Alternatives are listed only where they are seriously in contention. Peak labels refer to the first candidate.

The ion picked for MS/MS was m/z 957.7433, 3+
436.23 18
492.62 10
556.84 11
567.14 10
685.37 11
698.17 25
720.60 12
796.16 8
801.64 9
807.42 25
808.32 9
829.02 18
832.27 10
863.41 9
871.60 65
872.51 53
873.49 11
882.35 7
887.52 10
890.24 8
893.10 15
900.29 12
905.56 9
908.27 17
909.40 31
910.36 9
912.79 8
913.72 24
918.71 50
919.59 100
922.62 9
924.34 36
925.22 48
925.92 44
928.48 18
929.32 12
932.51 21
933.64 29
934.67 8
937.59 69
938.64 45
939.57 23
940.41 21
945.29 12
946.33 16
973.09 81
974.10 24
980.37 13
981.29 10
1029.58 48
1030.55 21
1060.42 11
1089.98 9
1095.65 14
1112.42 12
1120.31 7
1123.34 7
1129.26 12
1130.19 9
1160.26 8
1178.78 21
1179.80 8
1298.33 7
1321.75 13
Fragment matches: 436.23 y7^2+ | 556.84 y9^2+ | 685.37 y12^2+ | 807.42 y14^2+ | 937.59 y16^2+ | 973.09 y17^2+ | 1029.58 y18^2+ | 1178.78 y20^2+ | 1129.26 b9 | 1298.33 y22-H2O^2+ | 882.35 y23-H3PO4^3+ | 900.29 b8-H3PO4 | 980.37 b8-H2O | 1160.26 b10-H3PO4 | 796.16 b6-H2O or y21-H3PO4^3+ | 871.60 y7 or b15-H2O^2+ | 1112.42 y9 or b9-NH3 | 925.22 precursor-H3PO4^3+ | 1130.19 b9 isotope
Call: EEEQS[+79.9663]MLAMEDEGTVQLPLEGHYR, 0.90
Elemental formula: C117H184N31O47PS2
Calculated monoisotopic mass: 2870.2140 Da
Error: -2.1 ppm
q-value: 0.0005
Protein: Sodium-driven chloride bicarbonate exchanger (Slc4a10, Q5DTL9)
Taxon: Mus musculus
Precursor neutral mass: 2870.208 Da

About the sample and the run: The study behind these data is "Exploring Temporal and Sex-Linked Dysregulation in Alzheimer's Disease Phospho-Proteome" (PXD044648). The sample derives from Mus musculus. Experimental condition: material: hippocampus; time: 9 months of age; extract: TiO2-enriched phosphopeptides. The enzyme used for digestion was trypsin. Tandem mass spectra were obtained on LTQ Orbitrap Elite by means of CID fragmentation. The fragment scans are low resolution (about ±0.5 m/z).